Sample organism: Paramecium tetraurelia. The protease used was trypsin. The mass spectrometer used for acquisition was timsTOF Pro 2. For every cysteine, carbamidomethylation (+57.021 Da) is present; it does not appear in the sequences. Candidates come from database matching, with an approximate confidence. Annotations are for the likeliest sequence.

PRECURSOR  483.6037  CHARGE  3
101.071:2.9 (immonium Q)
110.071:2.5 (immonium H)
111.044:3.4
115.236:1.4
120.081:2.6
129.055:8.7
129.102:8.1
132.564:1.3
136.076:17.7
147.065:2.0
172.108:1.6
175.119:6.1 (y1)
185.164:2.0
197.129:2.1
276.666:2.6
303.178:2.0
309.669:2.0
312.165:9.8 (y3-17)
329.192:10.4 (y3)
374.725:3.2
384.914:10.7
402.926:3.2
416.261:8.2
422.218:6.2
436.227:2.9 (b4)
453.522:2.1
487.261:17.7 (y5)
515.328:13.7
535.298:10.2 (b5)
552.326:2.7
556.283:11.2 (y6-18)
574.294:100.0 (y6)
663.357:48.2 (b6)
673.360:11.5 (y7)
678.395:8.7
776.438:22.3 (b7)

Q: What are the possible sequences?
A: LQHGVQIVSGTPGR - confident, 99%

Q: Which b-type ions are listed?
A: b4, b5, b6 and b7.

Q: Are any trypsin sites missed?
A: The peptide contains none.